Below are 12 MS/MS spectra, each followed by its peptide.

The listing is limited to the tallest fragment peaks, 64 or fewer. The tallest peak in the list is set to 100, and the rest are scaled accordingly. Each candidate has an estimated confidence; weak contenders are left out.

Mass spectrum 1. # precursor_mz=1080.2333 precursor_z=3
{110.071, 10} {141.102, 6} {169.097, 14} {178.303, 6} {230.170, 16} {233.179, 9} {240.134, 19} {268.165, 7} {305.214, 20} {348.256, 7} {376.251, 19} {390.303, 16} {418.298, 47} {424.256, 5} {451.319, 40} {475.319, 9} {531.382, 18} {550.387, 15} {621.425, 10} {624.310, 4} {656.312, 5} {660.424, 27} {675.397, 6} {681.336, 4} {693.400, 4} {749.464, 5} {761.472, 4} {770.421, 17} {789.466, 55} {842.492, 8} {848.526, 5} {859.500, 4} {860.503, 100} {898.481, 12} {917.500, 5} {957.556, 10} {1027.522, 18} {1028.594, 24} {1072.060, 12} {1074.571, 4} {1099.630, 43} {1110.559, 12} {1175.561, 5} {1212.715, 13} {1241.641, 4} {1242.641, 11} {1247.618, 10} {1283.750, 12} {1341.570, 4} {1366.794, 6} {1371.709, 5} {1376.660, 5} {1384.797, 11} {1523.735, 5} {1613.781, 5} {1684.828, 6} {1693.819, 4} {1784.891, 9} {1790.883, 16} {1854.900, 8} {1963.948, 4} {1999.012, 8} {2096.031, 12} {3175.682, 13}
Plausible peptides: {"[+304.2071]-IIEEAPAAIATPAVFEHM[+15.9949]EQC[+45.9877]AVK[+304.2071]": 0.90}
Protein match: Acetyl-CoA carboxylase 1 (Acaca, Q5SWU9); Residues: 386-409; Observed mass: 3237.678 Da
Peak assignments: y1 at 451.319, y2 at 550.387, y3 at 621.425, y4 at 770.421, y5 at 898.481, y6 at 1027.522, y8²⁺ at 656.312, y13 at 1854.900, b1 at 418.298, b2 at 531.382, b3 at 660.424, b4 at 789.466, b5 at 860.503, b6 at 957.556, b7 at 1028.594, b8 at 1099.630, b9 at 1212.715, b10 at 1283.750, b11 at 1384.797, y7-CH4SO at 1110.559, y8-CH4SO at 1247.618, y8-CH4SO²⁺ at 624.310, y9-CH4SO at 1376.660, y10-CH4SO at 1523.735, y13-CH4SO at 1790.883, b5-H2O at 842.492, b11-H2O at 1366.794, a1 at 390.303, a4 at 761.472, AP-CO internal at 141.102, AP internal at 169.097, APA internal at 240.134, PAV internal at 268.165, PAAIA internal at 424.256, PAVFEH internal at 681.336, immonium H at 110.071, intact tag at 305.214

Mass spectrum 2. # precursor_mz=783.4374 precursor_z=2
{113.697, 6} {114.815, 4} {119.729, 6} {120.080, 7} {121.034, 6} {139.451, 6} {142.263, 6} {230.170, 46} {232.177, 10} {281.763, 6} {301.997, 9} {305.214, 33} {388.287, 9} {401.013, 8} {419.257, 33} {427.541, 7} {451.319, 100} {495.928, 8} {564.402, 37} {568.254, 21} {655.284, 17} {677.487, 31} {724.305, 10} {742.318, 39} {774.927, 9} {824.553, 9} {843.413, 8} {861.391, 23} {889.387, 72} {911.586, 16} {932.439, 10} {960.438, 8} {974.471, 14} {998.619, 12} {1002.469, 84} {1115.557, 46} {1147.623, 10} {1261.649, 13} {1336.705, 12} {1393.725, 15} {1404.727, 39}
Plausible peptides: {"[+304.2071]-NC[+45.9877]SSFLIK[+304.2071]": 0.90}
Protein match: Large ribosomal subunit protein eL28 (Rpl28, P41105); Residues: 12-19; Observed mass: 1564.860 Da
Peak assignments: y1 at 451.319, y2 at 564.402, y3 at 677.487, y4 at 824.553, y5 at 911.586, y6 at 998.619, y7 at 1147.623, b1 at 419.257, b2 at 568.254, b3 at 655.284, b4 at 742.318, b5 at 889.387, b6 at 1002.469, b7 at 1115.557, b4-H2O at 724.305, a5 at 861.391, a6 at 974.471, p-NH3²⁺ at 774.927, immonium F at 120.080, intact tag at 305.214

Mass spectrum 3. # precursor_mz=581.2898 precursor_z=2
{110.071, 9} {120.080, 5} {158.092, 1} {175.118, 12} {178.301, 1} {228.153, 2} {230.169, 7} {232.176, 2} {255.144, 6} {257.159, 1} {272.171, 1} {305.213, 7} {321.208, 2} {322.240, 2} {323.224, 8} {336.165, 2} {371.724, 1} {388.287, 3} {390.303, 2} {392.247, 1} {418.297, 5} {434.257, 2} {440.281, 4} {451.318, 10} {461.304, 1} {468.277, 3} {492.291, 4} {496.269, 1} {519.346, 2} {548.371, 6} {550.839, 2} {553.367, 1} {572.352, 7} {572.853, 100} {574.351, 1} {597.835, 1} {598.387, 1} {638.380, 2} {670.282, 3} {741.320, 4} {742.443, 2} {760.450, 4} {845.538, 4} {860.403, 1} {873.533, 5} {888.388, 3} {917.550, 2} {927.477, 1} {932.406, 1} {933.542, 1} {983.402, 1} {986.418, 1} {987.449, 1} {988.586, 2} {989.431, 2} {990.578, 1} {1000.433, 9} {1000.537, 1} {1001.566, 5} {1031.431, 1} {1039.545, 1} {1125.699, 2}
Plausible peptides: {"[+304.2071]-C[+45.9877]SEAFVR": 0.90}
Protein match: Carnitine O-palmitoyltransferase 2, mitochondrial (Cpt2, P52825); Residues: 512-518; Observed mass: 1160.565 Da
Peak assignments: y1 at 175.118, y4 at 492.291, b3 at 670.282, b4 at 741.320, b5 at 888.388, b6 at 987.449, y1-NH3 at 158.092, y2-NH3 at 257.159, immonium F at 120.080, intact tag at 305.213

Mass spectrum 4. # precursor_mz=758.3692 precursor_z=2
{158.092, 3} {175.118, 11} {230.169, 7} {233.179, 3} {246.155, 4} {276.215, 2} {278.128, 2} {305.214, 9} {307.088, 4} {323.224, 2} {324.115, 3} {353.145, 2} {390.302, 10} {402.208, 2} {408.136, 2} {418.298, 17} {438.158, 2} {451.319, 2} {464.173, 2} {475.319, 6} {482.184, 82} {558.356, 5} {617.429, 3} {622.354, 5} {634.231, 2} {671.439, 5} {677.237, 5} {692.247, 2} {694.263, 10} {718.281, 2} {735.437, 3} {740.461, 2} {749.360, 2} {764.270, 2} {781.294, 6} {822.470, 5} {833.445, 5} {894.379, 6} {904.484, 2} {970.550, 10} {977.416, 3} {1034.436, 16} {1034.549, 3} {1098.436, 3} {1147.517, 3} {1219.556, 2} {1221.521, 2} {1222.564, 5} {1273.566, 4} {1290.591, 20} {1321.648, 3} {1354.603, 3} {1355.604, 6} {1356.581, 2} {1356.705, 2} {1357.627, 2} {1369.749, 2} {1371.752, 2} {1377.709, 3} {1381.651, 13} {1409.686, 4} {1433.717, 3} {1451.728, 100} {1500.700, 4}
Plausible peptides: {"[+304.2071]-LGM[+15.9949]LSPDGTC[+45.9877]R": 0.90}
Protein match: Fatty acid synthase (Fasn, P19096); Residues: 203-213; Observed mass: 1514.724 Da
Peak assignments: y1 at 175.118, y2 at 324.115, y4 at 482.184, y6 at 694.263, y7 at 781.294, y8 at 894.379, y10 at 1098.436, b1 at 418.298, b2 at 475.319, b3 at 622.354, b4 at 735.437, b5 at 822.470, b7 at 1034.549, y1-NH3 at 158.092, y2-NH3 at 307.088, y3-NH3 at 408.136, y4-H2O at 464.173, y6-NH3 at 677.237, y7-NH3 at 764.270, y9-CH4SO at 977.416, y10-CH4SO at 1034.436, b3-CH4SO at 558.356, b4-CH4SO at 671.439, b7-CH4SO at 970.550, a1 at 390.302, p-H2O²⁺ at 749.360, intact tag at 305.214

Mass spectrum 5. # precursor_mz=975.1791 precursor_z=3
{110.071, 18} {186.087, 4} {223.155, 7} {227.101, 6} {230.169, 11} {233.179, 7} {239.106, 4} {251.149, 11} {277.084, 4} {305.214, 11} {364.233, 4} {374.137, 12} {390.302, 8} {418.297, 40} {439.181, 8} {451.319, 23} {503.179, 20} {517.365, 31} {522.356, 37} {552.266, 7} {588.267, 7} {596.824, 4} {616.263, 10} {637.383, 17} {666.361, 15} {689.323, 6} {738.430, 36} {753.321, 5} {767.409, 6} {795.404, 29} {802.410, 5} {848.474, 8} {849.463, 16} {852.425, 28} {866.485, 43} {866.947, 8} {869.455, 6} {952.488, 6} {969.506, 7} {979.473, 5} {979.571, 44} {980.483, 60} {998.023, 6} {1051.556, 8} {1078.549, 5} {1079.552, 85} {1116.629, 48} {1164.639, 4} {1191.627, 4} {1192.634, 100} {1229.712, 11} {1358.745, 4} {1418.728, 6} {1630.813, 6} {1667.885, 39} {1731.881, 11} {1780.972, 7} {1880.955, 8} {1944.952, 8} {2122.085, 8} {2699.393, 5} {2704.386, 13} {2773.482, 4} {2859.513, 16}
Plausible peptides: {"[+304.2071]-LVC[+45.9877]EGQVLPEM[+15.9949]EIHLQTDAK[+304.2071]": 0.90}
Protein match: Heat shock protein 75 kDa, mitochondrial (Trap1, Q9CQN1); Residues: 133-152; Observed mass: 2922.515 Da
Peak assignments: y1 at 451.319, y2 at 522.356, y3 at 637.383, y4 at 738.430, y5 at 866.485, y6 at 979.571, y7 at 1116.629, y8 at 1229.712, y9 at 1358.745, y12 at 1731.881, b1 at 418.297, b2 at 517.365, b3 at 666.361, b4 at 795.404, b5 at 852.425, b6 at 980.483, b7 at 1079.552, b8 at 1192.634, b10 at 1418.728, b14 at 1944.952, y5-H2O at 848.474, y5-NH3 at 849.463, y12-CH4SO at 1667.885, y13-CH4SO at 1780.972, b12-CH4SO at 1630.813, b14-CH4SO at 1880.955, b16-CH4SO at 2122.085, a1 at 390.302, a4 at 767.409, a6 at 952.488, a7 at 1051.556, a8 at 1164.639, p-NH3³⁺ at 969.506, GQ internal at 186.087, IH-CO internal at 223.155, PE internal at 227.101, IH internal at 251.149, EM[+15.9949] internal at 277.084, IHL internal at 364.233, PEM[+15.9949] internal at 374.137, PEM[+15.9949]E internal at 503.179, PEM[+15.9949]EI internal at 616.263, PEM[+15.9949]EIH internal at 753.321, immonium H at 110.071, intact tag at 305.214

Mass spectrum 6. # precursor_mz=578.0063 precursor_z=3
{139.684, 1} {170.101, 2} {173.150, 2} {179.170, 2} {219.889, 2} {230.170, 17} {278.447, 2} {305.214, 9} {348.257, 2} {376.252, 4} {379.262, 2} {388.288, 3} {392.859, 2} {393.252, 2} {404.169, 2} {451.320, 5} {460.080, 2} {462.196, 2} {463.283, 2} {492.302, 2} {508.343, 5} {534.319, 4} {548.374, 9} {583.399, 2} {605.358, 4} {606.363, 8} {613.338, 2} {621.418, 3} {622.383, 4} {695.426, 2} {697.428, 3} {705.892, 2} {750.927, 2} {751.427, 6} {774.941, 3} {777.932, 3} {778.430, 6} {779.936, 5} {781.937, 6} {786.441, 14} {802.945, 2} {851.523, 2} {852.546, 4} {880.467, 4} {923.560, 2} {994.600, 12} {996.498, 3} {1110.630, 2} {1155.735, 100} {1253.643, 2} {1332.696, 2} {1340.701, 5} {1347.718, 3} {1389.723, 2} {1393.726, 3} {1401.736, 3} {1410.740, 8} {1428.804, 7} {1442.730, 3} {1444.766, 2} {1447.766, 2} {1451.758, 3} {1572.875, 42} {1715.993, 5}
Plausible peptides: {"[TMTpro]-K[TMTpro]DEENGK[TMTpro]": 0.90}
Chemical formula: C56[13C]21H129N13[15N]6O24; Bond coverage: 5 of 6; Protein match: Peripheral plasma membrane protein CASK (Cask, O70589); Residues: 780-786; Observed mass: 1730.997 Da; Order taken from the database: K1-D2
Peak assignments: y1 at 451.320, y2 at 508.343, y3 at 622.383, y4 at 751.427, y5 at 880.467, b2 at 852.546, b4 at 1110.630, y3-NH3 at 605.358, intact tag at 305.214

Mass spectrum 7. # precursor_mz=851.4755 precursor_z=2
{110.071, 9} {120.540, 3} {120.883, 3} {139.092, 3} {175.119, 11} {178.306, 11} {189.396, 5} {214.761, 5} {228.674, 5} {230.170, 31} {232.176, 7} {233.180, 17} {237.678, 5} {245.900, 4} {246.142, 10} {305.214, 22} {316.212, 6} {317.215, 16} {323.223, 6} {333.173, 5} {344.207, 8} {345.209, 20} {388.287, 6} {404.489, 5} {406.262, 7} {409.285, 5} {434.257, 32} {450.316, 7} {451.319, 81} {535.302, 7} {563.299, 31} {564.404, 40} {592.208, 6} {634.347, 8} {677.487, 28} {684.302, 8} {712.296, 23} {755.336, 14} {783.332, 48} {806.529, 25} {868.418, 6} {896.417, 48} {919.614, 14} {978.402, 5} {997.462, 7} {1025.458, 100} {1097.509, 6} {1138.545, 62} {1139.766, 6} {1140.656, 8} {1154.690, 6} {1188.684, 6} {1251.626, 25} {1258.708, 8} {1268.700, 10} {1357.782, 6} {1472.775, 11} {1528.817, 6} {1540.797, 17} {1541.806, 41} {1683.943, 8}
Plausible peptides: {"[+304.2071]-EEC[+45.9877]ALEIIK[+304.2071]": 0.90}
Protein match: 11-beta-hydroxysteroid dehydrogenase 1 (Hsd11b1, P50172); Residues: 239-247; Observed mass: 1700.936 Da
Peak assignments: y1 at 451.319, y2 at 564.404, y3 at 677.487, y4 at 806.529, y5 at 919.614, y8 at 1268.700, b1 at 434.257, b2 at 563.299, b3 at 712.296, b4 at 783.332, b5 at 896.417, b6 at 1025.458, b7 at 1138.545, b8 at 1251.626, a1 at 406.262, a2 at 535.302, a3 at 684.302, a4 at 755.336, a5 at 868.418, a6 at 997.462, intact tag at 305.214

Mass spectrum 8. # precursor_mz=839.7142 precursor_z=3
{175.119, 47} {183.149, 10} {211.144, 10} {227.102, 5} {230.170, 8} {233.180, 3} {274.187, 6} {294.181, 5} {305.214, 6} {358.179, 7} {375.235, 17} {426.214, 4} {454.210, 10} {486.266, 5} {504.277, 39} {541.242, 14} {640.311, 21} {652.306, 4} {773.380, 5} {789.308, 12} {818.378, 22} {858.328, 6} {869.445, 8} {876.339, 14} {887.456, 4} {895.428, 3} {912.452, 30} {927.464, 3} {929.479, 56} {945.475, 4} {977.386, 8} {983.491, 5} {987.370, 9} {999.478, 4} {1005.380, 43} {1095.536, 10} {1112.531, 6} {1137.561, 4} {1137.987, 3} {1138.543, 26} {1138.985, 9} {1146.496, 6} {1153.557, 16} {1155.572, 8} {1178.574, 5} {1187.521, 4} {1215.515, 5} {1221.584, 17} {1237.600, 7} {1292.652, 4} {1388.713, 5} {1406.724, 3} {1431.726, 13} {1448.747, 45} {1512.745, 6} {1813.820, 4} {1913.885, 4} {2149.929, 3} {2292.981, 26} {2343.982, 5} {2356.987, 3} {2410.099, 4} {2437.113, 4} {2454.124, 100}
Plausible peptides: {"[+304.2071]-C[+45.9877]SVC[+45.9877]SEPIM[+15.9949]PEPGRDETVR": 0.90}
Protein match: Zyxin (Zyx, Q62523); Residues: 496-514; Observed mass: 2516.121 Da
Peak assignments: y1 at 175.119, y2 at 274.187, y3 at 375.235, y4 at 504.277, y8 at 929.479, y10 at 1155.572, y13 at 1512.745, b1 at 454.210, b2 at 541.242, b3 at 640.311, b4 at 789.308, b5 at 876.339, b6 at 1005.380, b8 at 1215.515, y4-H2O at 486.266, y8-NH3 at 912.452, y10-H2O at 1137.561, y10-NH3 at 1138.543, y13-CH4SO at 1448.747, y16-CH4SO at 1813.820, b5-H2O at 858.328, b6-H2O at 987.370, a1 at 426.214, a6 at 977.386, a8 at 1187.521, p-CH4SO³⁺ at 818.378, PI-CO internal at 183.149, PI internal at 211.144, EP internal at 227.102, PIM[+15.9949] internal at 358.179, PEPGRD internal at 652.306, intact tag at 305.214

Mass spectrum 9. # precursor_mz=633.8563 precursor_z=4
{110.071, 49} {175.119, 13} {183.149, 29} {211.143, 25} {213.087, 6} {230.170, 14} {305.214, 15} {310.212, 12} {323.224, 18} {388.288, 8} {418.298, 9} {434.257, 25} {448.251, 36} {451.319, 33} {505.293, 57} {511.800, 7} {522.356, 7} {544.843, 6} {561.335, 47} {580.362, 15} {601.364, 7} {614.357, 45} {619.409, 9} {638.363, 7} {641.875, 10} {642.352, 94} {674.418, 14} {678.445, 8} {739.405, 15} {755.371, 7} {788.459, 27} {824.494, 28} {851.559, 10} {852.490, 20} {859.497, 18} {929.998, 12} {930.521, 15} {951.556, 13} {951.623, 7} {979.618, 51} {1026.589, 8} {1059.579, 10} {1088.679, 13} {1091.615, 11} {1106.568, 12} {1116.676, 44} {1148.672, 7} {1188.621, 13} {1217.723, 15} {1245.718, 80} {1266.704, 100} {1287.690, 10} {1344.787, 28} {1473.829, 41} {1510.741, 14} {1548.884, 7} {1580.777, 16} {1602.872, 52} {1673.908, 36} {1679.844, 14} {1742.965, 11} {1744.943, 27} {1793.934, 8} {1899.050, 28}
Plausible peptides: {"[TMTpro]-NK[TMTpro]QHEVEEAANILTATR": 0.99}
Chemical formula: C96[13C]14H184N28[15N]4O35; Bond coverage: 13 of 16; Protein match: Arf-GAP with coiled-coil, ANK repeat and PH domain-containing protein 2 (Acap2, Q6ZQK5); Residues: 147-163; Observed mass: 2531.396 Da; Order taken from the database: N1-K2, T14-T16
Peak assignments: y1 at 175.119, y4 at 448.251, y5 at 561.335, y6 at 674.418, y7 at 788.459, y8 at 859.497, y10 at 1059.579, y11 at 1188.621, y12 at 1287.690, b2 at 851.559, b3 at 979.618, b4 at 1116.676, b5 at 1245.718, b6 at 1344.787, b7 at 1473.829, b8 at 1602.872, b9 at 1673.908, b10 at 1744.943, b11²⁺ at 929.998, b5-H2O²⁺ at 614.357, a3 at 951.623, a4 at 1088.679, a5 at 1217.723, p²⁺ at 1266.704, immonium H at 110.071, intact tag at 305.214

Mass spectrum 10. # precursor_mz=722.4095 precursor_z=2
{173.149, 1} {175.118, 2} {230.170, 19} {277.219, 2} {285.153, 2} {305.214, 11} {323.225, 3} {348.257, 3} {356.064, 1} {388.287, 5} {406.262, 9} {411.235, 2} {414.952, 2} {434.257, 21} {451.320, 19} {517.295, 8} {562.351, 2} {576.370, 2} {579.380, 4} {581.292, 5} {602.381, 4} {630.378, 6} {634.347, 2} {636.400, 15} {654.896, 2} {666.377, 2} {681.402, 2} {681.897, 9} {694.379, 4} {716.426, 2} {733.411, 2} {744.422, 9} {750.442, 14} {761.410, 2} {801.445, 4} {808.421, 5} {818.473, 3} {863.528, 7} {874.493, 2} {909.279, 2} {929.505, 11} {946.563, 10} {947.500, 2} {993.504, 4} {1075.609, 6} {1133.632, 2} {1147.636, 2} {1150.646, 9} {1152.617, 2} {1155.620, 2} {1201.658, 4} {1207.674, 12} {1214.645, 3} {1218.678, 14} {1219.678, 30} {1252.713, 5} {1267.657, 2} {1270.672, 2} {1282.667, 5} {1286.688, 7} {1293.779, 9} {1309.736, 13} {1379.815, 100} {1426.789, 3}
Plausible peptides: {"[TMTpro]-EM[Oxidation]LNGQK[TMTpro]": 0.99}
Chemical formula: C49[13C]14H108N12[15N]4O19S; Bond coverage: 6 of 6; Protein match: Glycerol-3-phosphate dehydrogenase [NAD(+)], cytoplasmic (Gpd1, P13707); Residues: 290-296; Observed mass: 1442.804 Da; Order taken from the database: none
Peak assignments: y1 at 451.320, y2 at 579.380, y3 at 636.400, y4 at 750.442, y5 at 863.528, b1 at 434.257, b2 at 581.292, b3 at 694.379, b4 at 808.421, b6 at 993.504, y2-NH3 at 562.351, y4-NH3 at 733.411, y6-CH4SO at 946.563, b2-CH4SO at 517.295, b3-CH4SO at 630.378, b4-CH4SO at 744.422, b5-CH4SO at 801.445, b6-CH4SO at 929.505, a1 at 406.262, a3 at 666.377, intact tag at 305.214

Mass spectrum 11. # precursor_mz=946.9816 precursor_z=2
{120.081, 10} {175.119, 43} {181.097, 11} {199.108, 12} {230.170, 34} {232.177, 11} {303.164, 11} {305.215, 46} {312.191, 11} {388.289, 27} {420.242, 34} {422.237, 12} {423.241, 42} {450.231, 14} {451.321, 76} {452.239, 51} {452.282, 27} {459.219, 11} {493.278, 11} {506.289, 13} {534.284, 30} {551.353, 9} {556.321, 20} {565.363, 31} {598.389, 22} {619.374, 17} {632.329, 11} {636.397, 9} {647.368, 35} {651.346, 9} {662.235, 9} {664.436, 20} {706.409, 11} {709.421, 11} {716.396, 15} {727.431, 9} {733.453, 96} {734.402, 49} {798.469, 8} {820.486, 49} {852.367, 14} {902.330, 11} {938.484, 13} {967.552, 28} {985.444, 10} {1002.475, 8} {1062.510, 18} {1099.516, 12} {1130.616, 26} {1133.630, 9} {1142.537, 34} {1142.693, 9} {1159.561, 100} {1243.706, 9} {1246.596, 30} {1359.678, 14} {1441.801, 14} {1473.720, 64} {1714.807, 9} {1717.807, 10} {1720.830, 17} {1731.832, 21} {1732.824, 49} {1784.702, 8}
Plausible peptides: {"[+304.2071]-DNLSPPLGQC[+45.9877]LTER": 0.90}
Protein match: Prothrombin (F2, P19221); Residues: 206-219; Observed mass: 1891.949 Da
Peak assignments: y1 at 175.119, y7 at 852.367, y9 at 1062.510, y10 at 1159.561, y11 at 1246.596, y12 at 1359.678, y13 at 1473.720, b1 at 420.242, b2 at 534.284, b3 at 647.368, b4 at 734.402, y10-NH3 at 1142.537, b4-H2O at 716.396, a2 at 506.289, a3 at 619.374, a4 at 706.409, PPLGQ internal at 493.278, intact tag at 305.215

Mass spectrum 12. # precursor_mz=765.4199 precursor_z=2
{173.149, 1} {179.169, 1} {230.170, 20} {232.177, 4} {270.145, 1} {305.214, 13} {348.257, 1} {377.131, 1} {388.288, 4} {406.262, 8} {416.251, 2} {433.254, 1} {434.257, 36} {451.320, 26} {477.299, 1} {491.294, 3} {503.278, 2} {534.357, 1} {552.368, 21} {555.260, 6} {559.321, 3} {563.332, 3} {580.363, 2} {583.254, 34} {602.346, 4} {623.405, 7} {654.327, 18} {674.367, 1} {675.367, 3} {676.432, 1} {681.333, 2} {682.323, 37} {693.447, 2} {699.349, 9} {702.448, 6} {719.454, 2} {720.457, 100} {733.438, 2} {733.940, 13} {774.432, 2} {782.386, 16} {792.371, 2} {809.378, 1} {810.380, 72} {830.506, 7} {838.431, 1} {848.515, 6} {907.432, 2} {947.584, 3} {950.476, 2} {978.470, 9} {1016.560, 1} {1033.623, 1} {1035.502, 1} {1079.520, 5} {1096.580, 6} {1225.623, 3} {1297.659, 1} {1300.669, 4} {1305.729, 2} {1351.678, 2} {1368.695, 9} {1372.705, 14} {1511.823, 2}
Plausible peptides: {"[+304.2071]-EC[+45.9877]VQPATK[+304.2071]": 0.90}
Protein match: Sarcoplasmic/endoplasmic reticulum calcium ATPase 2 (Atp2a2, O55143); Residues: 997-1004; Observed mass: 1528.825 Da
Peak assignments: y1 at 451.320, y2 at 552.368, y3 at 623.405, y4 at 720.457, y5 at 848.515, y6 at 947.584, y7 at 1096.580, b1 at 434.257, b2 at 583.254, b3 at 682.323, b4 at 810.380, b5 at 907.432, b6 at 978.470, b7 at 1079.520, y2-H2O at 534.357, y4-H2O at 702.448, y5-H2O at 830.506, y5-NH3²⁺ at 416.251, b4-H2O at 792.371, a1 at 406.262, a2 at 555.260, a3 at 654.327, a4 at 782.386, a6 at 950.476, PAT internal at 270.145, C[+45.9877]VQ internal at 377.131, intact tag at 305.214

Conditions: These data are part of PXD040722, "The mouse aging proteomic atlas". The sample material stems from Mus musculus. The digest was prepared with trypsin. The instrument was Orbitrap Fusion Lumos.